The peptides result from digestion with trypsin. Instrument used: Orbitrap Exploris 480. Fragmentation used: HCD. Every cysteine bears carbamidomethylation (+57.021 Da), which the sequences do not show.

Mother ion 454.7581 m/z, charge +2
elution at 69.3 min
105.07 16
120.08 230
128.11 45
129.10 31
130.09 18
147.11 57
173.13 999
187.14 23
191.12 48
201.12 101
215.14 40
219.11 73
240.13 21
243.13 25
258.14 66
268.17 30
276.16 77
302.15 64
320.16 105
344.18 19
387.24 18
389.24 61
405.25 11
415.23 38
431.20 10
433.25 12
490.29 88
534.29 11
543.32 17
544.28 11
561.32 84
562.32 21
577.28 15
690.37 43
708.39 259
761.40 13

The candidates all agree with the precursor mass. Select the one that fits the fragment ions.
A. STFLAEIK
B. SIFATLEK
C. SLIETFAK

Option B: SIFATLEK. Totals of matched b and y ions: 2 for A, 7 for B and 3 for C.

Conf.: near certain
Interpreted peaks:
147.11 y1
276.16 y2
389.24 y3
490.29 y4
561.32 y5
708.39 y6
201.12 b2
129.10 y1-H2O
130.09 y1-NH3
258.14 y2-H2O
543.32 y5-H2O
173.13 a2
187.14 internal TL-CO
191.12 internal FA-CO
215.14 internal TL
219.11 internal FA
243.13 internal LE
302.15 internal FAT-H2O
320.16 internal FAT
344.18 internal TLE
433.25 internal IFAT
120.08 F immonium